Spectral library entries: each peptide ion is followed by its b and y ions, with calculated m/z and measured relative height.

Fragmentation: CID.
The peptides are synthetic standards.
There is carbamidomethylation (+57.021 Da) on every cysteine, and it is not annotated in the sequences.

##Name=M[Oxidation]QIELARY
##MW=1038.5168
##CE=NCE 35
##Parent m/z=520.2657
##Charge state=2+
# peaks
892.4887 <3.0> y7;
858.4502 <3.0> b7;
764.4301 <80.0> y6;
702.3491 <6.0> b6;
651.3461 <100.0> y5;
631.3120 <7.0> b5;
429.7287 <51.0> b7++;
409.2194 <36.0> y3;
389.1853 <55.0> b3;
338.1823 <22.0> y2;
326.1767 <1.0> y5++;
276.1013 <44.0> b2;
182.0812 <2.0> y1
END

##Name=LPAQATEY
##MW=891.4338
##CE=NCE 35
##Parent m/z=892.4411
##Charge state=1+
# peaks
779.3570 <24.0> y7;
711.3672 <100.0> b7;
682.3043 <4.0> y6;
611.2672 <15.0> y5;
582.3246 <18.0> b6;
483.2086 <4.0> y4;
481.2769 <35.0> b5;
412.1714 <4.0> y3;
410.2398 <23.0> b4;
282.1812 <2.0> b3
END

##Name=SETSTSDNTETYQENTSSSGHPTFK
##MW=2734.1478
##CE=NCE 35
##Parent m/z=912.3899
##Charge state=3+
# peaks
1295.0284 <2.0> b24++;
1291.5913 <2.0> y12;
1260.0438 <70.0> y23++;
1209.5200 <66.0> y22++;
1170.9703 <3.0> b22++;
1166.0040 <59.0> y21++;
1162.5487 <3.0> y11;
1122.4440 <4.0> b21++;
1115.4802 <100.0> y20++;
1071.9641 <45.0> y19++;
1052.4015 <2.0> b10;
1048.5059 <2.0> y10;
1014.4507 <25.0> y18++;
957.4292 <13.0> y17++;
947.4581 <5.0> y9;
860.4261 <3.0> y8;
842.3841 <14.0> y15++;
822.3112 <9.0> b8;
791.8602 <6.0> y14++;
773.3940 <3.0> y7;
710.3286 <5.0> y13++;
708.2682 <2.0> b7;
686.3621 <2.0> y6;
646.2993 <3.0> y12++;
581.7780 <2.0> y11++;
506.2093 <2.0> b5;
492.2816 <11.0> y4;
474.2327 <3.0> y9++;
405.1616 <2.0> b4;
387.2007 <4.0> y7++;
318.1296 <6.0> b3
END

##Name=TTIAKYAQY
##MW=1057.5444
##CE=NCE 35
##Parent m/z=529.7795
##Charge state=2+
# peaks
877.4778 <82.0> b8;
856.4564 <100.0> y7;
749.4192 <28.0> b7;
743.3723 <70.0> y6;
678.3821 <5.0> b6;
672.3351 <23.0> y5;
544.2402 <11.0> y4;
515.3188 <9.0> b5;
479.2556 <1.0> y8++;
439.2425 <48.0> b8++;
428.7318 <32.0> y7++;
387.2238 <13.0> b4;
381.1768 <3.0> y3;
316.1867 <10.0> b3;
310.1397 <15.0> y2;
203.1026 <30.0> b2;
182.0812 <29.0> y1
END

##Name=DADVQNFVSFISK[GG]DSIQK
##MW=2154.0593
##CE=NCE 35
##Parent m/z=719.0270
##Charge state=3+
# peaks
1266.6688 <3.0> y10;
1236.5895 <1.0> b11;
1179.6368 <1.0> y9;
1123.5055 <2.0> b10;
1032.5684 <3.0> y8;
1020.5234 <3.0> y17++;
1004.9842 <5.0> b17++;
985.0049 <66.0> y16++;
976.4371 <12.0> b9;
940.9549 <2.0> b16++;
927.4915 <46.0> y15++;
919.4843 <15.0> y7;
889.4050 <8.0> b8;
884.4128 <3.0> b15++;
877.9572 <100.0> y14++;
840.8969 <3.0> b14++;
832.4523 <5.0> y6;
813.9279 <42.0> y13++;
790.3366 <6.0> b7;
783.3834 <5.0> b13++;
756.9065 <21.0> y12++;
683.3723 <18.0> y11++;
643.2682 <5.0> b6;
633.8381 <18.0> y10++;
590.3144 <14.0> y5;
529.2253 <5.0> b5;
516.7878 <9.0> y8++;
475.2875 <7.0> y4;
460.2458 <9.0> y7++;
416.7298 <4.0> y6++;
401.1667 <19.0> b4;
388.2554 <2.0> y3;
302.0983 <31.0> b3;
275.1714 <2.0> y2
END

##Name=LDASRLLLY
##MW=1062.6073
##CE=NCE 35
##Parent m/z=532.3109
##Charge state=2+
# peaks
950.5306 <4.0> y8;
882.5407 <100.0> b8;
835.5036 <23.0> y7;
769.4567 <91.0> b7;
764.4665 <7.0> y6;
677.4344 <3.0> y5;
656.3726 <13.0> b6;
543.2885 <8.0> b5;
521.3334 <4.0> y4;
475.7689 <2.0> y8++;
441.7740 <68.0> b8++;
418.2554 <7.0> y7++;
408.2493 <5.0> y3;
387.1874 <1.0> b4;
385.2320 <14.0> b7++;
328.6899 <1.0> b6++;
300.1554 <3.0> b3;
295.1652 <51.0> y2;
229.1183 <12.0> b2;
182.0812 <42.0> y1
END

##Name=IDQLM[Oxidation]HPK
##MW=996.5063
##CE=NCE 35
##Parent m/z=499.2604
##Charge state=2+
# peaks
884.4294 <22.2> y7;
851.4080 <3.2> b7;
769.4025 <39.7> y6;
754.3552 <66.7> b6;
641.3439 <57.1> y5;
617.2963 <11.1> b5;
528.2599 <44.4> y4;
470.2609 <12.7> b4;
442.7184 <100.0> y7++;
426.2076 <1.6> b7++;
385.2049 <77.8> y6++;
381.2245 <28.6> y3;
377.6812 <19.0> b6++;
357.1768 <25.4> b3;
244.1656 <55.6> y2;
229.1183 <17.5> b2
END

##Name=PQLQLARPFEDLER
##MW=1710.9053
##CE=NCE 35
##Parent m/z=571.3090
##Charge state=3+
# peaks
905.4363 <10.1> y7;
808.3835 <38.0> y6;
807.4835 <27.9> b7;
769.4041 <3.8> b13++;
743.9042 <100.0> y12++;
687.3622 <29.1> y11++;
661.3151 <1.3> y5;
651.3824 <1.3> b6;
648.3408 <6.3> b11++;
623.3329 <25.3> y10++;
580.3453 <1.3> b5;
532.2725 <6.3> y4;
531.2723 <8.9> y8++;
526.3060 <1.3> b9++;
467.2613 <3.8> b4;
453.2218 <3.8> y7++;
452.7718 <1.3> b8++;
417.2456 <15.2> y3;
404.6954 <7.6> y6++;
339.2027 <6.3> b3;
226.1186 <16.5> b2;
175.1190 <2.5> y1
END

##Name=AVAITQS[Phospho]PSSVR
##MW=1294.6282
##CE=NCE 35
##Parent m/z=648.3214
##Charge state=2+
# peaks
1125.5300 <10.0> y10;
1121.5238 <6.0> b11;
1054.4929 <15.0> y9;
1022.4554 <3.0> b10;
941.4088 <100.0> y8;
935.4234 <5.0> b9;
848.3914 <1.0> b8;
840.3611 <14.0> y7;
751.3386 <5.0> b7;
712.3026 <39.0> y6;
612.8029 <7.0> y11++;
584.3402 <32.0> b6;
563.2686 <68.0> y10++;
545.3042 <56.0> y5;
527.7501 <36.0> y9++;
471.2080 <19.0> y8++;
456.2816 <25.0> b5;
448.2514 <6.0> y4;
420.6842 <4.0> y7++;
361.2194 <11.0> y3;
356.6549 <5.0> y6++;
355.2340 <27.0> b4;
274.1874 <9.0> y2;
242.1499 <27.0> b3
END

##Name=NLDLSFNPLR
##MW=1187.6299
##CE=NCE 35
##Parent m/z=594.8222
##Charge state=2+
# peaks
1014.5255 <5.0> b9;
961.5101 <100.0> y8;
846.4832 <43.0> y7;
804.3887 <18.0> b7;
733.3992 <91.0> y6;
690.3457 <10.0> b6;
646.3671 <49.0> y5;
543.2773 <28.0> b5;
537.8007 <6.0> y9++;
499.2987 <32.0> y4;
481.2587 <2.0> y8++;
456.2453 <33.0> b4;
385.2558 <39.0> y3;
343.1612 <31.0> b3;
288.2030 <2.0> y2;
228.1343 <39.0> b2;
175.1190 <2.0> y1
END

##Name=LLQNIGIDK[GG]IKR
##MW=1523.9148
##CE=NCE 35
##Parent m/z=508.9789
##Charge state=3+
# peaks
706.4226 <8.0> y11++;
649.8806 <100.0> y10++;
585.8513 <16.0> y9++;
582.3610 <2.0> b5;
528.8298 <3.0> y8++;
472.2878 <12.0> y7++;
443.7771 <1.0> y6++;
387.2350 <1.0> y5++;
355.2340 <2.0> b3;
329.7216 <1.0> y4++;
227.1754 <7.0> b2
END

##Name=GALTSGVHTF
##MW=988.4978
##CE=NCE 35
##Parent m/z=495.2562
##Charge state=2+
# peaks
861.4465 <10.0> y8;
824.4261 <8.6> b9;
748.3624 <74.3> y7;
723.3784 <11.4> b8;
647.3148 <70.0> y6;
586.3195 <47.1> b7;
560.2827 <70.0> y5;
503.2613 <11.4> y4;
487.2511 <100.0> b6;
466.7455 <71.4> y9++;
431.2269 <80.0> y8++;
430.2296 <31.4> b5;
412.7167 <45.7> b9++;
404.1928 <62.8> y3;
374.6848 <4.3> y7++;
362.1928 <2.9> b8++;
343.1976 <34.3> b4;
324.1610 <1.4> y6++;
280.6450 <4.3> y5++;
267.1339 <7.1> y2;
242.1499 <27.1> b3;
166.0863 <38.6> y1
END